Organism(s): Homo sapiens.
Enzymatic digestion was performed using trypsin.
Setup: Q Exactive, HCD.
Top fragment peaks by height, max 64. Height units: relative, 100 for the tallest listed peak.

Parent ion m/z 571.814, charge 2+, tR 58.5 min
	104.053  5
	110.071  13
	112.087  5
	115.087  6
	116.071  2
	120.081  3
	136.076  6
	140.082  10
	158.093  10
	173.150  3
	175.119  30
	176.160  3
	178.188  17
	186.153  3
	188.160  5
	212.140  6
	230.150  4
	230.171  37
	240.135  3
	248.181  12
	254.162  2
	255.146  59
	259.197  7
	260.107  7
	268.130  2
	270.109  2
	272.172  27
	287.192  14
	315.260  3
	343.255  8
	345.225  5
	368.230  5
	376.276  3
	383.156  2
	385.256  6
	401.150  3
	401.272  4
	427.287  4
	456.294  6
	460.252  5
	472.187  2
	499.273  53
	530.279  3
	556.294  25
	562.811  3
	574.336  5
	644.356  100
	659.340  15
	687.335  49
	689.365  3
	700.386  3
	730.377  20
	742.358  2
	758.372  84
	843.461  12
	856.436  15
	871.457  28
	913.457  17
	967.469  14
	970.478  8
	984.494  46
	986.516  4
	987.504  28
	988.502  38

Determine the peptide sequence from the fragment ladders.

The precursor appears at m/z 571.814 with charge 2+; its neutral mass is 1141.613 Da.

y series, reading in from the C-terminus, initial value water plus a proton (19.018):
y1 175.119: +156.101 = R
y2 272.172: +97.053 = P
y3 385.256: +113.084 = L/I
y4 456.294: +71.038 = A
y6 644.356: +188.062 = a gap, perhaps G + M, or S + T
y8 856.436: +212.080 = a gap, perhaps D + P
From the last y ion to the intact peptide (MH+): 286.18 = G with the terminal +229.16

Here is the b series, read from the N-terminus and starting from a proton (1.007):
b1 287.192: +286.185 = G with the terminal +229.16
b3 499.273: +212.081 = a gap, perhaps D + P
b4 556.294: +57.021 = G
b5 687.335: +131.041 = M
b6 758.372: +71.037 = A
b7 871.457: +113.085 = L/I
Subtract the last b ion from the whole peptide (MH+, less water): 253.15 = a gap, perhaps P + R

The steps fix [TMT6plex]-G{212.081}GMALPR, where a mass stands for residues that they leave open. L = Leu or Ile.

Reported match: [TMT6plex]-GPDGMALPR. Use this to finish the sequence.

- PD: calculated 212.080, observed 212.081
Its calculated mass is 1141.612 Da, and the precursor gives 1141.613.

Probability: 0.99
Labelled peaks:
y1: 175.119
y2: 272.172
y3: 385.256
y4: 456.294
y6: 644.356
y8: 856.436
b1: 287.192
b3: 499.273
b4: 556.294
b5: 687.335
b6: 758.372
b7: 871.457
y1-NH3: 158.093
y2-H2O: 254.162
y2-NH3: 255.146
y3-NH3: 368.230
y7-NH3: 742.358
a1: 259.197
a5: 659.340
a6: 730.377
a7: 843.461
p-H2O 2+: 562.811
internal-GMA: 260.107
internal-PDG: 270.109
internal-PDGM: 401.150
internal-PDGMA: 472.187
Imm-M: 104.053
Imm-R-NH3: 112.087
whole tag: 230.171